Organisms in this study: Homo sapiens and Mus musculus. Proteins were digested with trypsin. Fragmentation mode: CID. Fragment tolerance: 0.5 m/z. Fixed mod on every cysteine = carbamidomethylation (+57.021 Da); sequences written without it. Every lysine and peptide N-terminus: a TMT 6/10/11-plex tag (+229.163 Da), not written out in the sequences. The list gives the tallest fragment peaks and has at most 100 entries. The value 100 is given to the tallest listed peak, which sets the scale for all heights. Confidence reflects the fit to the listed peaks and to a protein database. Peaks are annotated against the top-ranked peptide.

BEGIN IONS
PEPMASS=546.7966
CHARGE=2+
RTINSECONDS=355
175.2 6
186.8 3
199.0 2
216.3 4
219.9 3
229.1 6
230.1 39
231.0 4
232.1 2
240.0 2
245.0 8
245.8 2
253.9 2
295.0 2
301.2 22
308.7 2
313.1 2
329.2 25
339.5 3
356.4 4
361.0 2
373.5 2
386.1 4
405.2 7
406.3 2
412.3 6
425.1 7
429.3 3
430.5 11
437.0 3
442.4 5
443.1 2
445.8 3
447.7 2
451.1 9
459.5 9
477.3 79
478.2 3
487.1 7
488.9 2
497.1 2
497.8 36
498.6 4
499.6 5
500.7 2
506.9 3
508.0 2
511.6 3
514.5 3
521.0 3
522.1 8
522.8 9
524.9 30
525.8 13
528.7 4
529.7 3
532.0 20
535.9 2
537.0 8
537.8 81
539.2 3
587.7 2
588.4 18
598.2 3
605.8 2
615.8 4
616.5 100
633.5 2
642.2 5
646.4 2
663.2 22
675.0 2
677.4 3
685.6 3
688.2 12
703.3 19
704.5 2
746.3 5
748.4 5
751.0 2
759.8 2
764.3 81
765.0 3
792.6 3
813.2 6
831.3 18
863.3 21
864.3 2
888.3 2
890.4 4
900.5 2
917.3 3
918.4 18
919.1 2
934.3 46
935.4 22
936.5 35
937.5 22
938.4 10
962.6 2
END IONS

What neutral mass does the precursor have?
Using (m/z − 1.00728) × 2, the mass is 1091.579 Da.

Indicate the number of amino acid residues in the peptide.
The peptide is 8 residues long.

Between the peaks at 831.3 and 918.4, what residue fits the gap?
They sit 87.1 apart, and that matches serine (S) (residue mass 87.0).

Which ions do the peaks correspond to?
175.2 [y(1) +R] | 477.3 [y(4) +SQS] | 663.2 [y(6) +GE] | 764.3 [y(7) +T] | 329.2 [b(1) +V] | 616.5 [b(4) +TGE] | 703.3 [b(5) +S] | 831.3 [b(6) +Q] | 918.4 [b(7) +S] | 245.0 [y(2)-17] | 230.1 [y(4)-18^2+] | 746.3 [y(7)-18] | 412.3 [b(2)-18] | 301.2 [a(1)] | 890.4 [a(7)] | 537.8 [parent-18^2+] | 478.2 [y(4) isotope] | 704.5 [b(5) isotope]

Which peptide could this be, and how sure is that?
VTGESQSR [99%]